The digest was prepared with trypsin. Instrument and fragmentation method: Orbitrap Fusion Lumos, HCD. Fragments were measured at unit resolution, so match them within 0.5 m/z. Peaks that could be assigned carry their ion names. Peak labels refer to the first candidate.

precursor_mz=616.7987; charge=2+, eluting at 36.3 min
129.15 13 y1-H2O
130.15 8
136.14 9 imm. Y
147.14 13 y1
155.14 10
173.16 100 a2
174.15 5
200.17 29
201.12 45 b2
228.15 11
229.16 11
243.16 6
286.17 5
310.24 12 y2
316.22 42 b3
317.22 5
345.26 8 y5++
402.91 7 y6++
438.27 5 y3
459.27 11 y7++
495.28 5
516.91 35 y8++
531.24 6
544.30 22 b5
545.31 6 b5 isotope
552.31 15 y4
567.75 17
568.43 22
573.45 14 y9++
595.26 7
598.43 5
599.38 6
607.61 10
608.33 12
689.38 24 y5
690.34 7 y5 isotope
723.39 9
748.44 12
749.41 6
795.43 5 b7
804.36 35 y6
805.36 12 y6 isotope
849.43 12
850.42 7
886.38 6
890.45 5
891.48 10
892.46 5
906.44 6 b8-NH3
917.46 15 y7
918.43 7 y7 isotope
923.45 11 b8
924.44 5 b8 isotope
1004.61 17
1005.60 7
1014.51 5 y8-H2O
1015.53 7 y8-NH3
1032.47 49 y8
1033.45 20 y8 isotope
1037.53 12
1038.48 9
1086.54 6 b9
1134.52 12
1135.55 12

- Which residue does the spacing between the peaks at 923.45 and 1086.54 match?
  Between the peaks lies a gap of 163.09, matching tyrosine (Y), for which the residue mass is 163.06.

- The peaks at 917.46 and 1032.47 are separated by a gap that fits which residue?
  Subtraction gives 115.01, which matches the residue mass of aspartate (D) (115.03).

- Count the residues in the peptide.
  Residues: 10.

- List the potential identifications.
  SLDIDHNQYK
Assignment confidence: very strong

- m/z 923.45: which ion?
  Peak at m/z 923.45, assigned b8: the first 8 residues (SLDIDHNQ), charge 1+.

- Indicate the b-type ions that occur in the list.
  b2, b3, b5, b7, b8 and b9.

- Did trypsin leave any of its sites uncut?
  Count: 0.

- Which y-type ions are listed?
  y1, y2, y3, y4, y5, y6, y7, y8 and y9.